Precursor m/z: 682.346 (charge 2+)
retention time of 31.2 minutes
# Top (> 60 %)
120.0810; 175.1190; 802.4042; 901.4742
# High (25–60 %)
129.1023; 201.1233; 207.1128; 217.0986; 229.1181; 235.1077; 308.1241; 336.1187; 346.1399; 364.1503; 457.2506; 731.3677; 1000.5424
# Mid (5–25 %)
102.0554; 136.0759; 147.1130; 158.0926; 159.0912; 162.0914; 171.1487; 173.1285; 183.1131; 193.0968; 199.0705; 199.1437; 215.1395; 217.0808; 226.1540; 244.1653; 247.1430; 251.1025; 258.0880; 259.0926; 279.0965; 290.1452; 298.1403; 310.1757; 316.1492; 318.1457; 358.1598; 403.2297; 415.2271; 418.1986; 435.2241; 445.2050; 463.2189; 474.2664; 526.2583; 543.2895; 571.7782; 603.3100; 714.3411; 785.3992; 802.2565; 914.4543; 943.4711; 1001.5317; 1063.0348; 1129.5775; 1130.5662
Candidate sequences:
* FSEVVAQEALDR 0.99
PTMs: none | Elemental formula: C59H94N16O21 | Calculated mass: 1362.6779 Da | Share of listed intensity explained: 67% | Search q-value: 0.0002 | Protein's organism: Salmo salar | Precursor neutral mass: 1362.677 Da | Order not shown by the fragments: F1-S2
Interpreted peaks: immonium E 102.0554 | immonium F 120.0810 | y1-NH3 158.0926 | internal VV-CO 171.1487 | y1 175.1190 | internal SE-H2O 199.0705 | internal VV 199.1437 | internal EV-CO 201.1233 | a2 207.1128 | internal SE 217.0808 | b2-H2O 217.0986 | internal EV 229.1181 | b2 235.1077 | y2 290.1452 | internal SEV-H2O 298.1403 | internal SEV 316.1492 | b3-H2O 346.1399 | b3 364.1503 | y3 403.2297 | a4 435.2241 | b4-H2O 445.2050 | b4 463.2189 | y4 474.2664 | y5 603.3100 | y6-NH3 714.3411 | y6 731.3677 | y7 802.4042 | y8 901.4742 | y9 1000.5424 | y10 1129.5775

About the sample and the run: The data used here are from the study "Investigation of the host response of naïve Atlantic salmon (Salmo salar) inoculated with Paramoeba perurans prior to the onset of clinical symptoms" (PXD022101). Sample organism: Salmo salar. Recorded for this sample: material: blood serum. The digestion used trypsin. Setup: Q Exactive, HCD.